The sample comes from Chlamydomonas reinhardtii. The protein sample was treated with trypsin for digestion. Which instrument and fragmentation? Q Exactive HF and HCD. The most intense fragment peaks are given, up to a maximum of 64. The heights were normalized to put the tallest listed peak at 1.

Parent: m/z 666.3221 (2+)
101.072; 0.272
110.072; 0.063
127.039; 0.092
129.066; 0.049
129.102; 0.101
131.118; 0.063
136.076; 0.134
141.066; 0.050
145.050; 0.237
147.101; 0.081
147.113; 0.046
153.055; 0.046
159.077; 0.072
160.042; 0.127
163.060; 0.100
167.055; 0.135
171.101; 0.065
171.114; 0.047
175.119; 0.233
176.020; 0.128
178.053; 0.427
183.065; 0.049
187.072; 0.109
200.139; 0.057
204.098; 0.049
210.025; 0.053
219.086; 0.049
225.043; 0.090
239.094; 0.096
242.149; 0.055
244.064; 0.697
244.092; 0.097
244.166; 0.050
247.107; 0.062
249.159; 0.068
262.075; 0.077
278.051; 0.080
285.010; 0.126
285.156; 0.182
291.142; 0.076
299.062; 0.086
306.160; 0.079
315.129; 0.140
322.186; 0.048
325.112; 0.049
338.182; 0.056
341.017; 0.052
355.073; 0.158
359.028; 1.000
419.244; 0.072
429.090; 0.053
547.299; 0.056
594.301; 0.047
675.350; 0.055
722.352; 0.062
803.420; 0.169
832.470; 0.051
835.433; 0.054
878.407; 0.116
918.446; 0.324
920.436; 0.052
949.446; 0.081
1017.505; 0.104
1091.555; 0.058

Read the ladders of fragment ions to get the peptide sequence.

Precursor (2+) at m/z 666.3221: neutral mass 1330.630 Da.

We read the y series from the C-terminus, starting from water plus a proton (19.018):
y1 175.119: +156.101 = R
y2 306.160: +131.041 = M
y3 419.244: +113.084 = L/I
y4 547.299: +128.055 = Q
y6 803.420: +256.121 = a mass that would fit Q + Q
y7 918.446: +115.026 = D
y8 1017.505: +99.059 = V
From the end of the y ladder to the whole peptide (MH+): 314.13 = a gap that may be Q + W (this step gives no order)

b ions read from the N-terminal end; the starting point is a proton (1.007):
b? 187.072: +186.065 = a gap that may be W, or A + D, or E + G (this step gives no order)
b? 315.129: +128.057 = Q

So far the sequence reads <186.065>QVD<256.121>QLMR, with masses in place of the unread parts. L is written for L/I.

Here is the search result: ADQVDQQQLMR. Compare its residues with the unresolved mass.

Gap 186.065 -> AD (186.064)
Gap 256.121 -> QQ (256.117)
The whole peptide comes to 1330.630 Da, against 1330.630 measured.

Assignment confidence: very strong, 99%
Assigned peaks: 175.119 y1; 306.160 y2; 419.244 y3; 547.299 y4; 338.182 y5++; 803.420 y6; 918.446 y7; 1017.505 y8; 187.072 b2; 315.129 b3; 159.077 a2; 101.072 Q immonium